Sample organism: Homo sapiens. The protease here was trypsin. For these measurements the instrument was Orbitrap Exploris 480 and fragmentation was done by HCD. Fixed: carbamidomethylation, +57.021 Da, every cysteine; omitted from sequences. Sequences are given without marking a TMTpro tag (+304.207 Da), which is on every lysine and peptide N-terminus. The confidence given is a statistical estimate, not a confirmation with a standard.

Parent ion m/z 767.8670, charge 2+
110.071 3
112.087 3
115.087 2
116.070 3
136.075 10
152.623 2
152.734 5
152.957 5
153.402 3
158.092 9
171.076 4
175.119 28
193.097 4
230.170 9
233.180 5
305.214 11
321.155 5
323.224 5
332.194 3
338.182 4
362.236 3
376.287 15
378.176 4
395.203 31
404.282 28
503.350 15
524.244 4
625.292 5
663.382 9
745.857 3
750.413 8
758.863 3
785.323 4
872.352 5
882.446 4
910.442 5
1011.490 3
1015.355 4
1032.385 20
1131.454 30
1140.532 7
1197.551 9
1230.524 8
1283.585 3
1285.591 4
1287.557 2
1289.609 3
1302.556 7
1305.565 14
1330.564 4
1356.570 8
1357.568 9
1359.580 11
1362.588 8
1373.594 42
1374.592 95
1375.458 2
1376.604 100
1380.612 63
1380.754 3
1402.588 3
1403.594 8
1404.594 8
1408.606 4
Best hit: VVCSCTEGYR [99%]
Modified residues: only the fixed ones | Bond coverage: 9 of 9 | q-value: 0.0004 | Protein: Coagulation factor IX (F9, P00740) | Measured neutral mass: 1533.719 Da
Explained peaks: {"R-NH3 immonium": 112.09, "Y immonium": 136.08, "y1-NH3": 158.09, "y1": 175.12, "cleaved tag": 305.21, "y2-NH3": 321.16, "y2": 338.18, "a1": 376.29, "y3-NH3": 378.18, "y3": 395.20, "b1": 404.28, "b2": 503.35, "y4": 524.24, "y5": 625.29, "b3": 663.38, "b4": 750.41, "prec-H2O++": 758.86, "y6": 785.32, "y7": 872.35, "a5": 882.45, "b5": 910.44, "b6": 1011.49, "y8-NH3": 1015.36, "y8": 1032.39, "y9": 1131.45, "b7": 1140.53, "b8": 1197.55}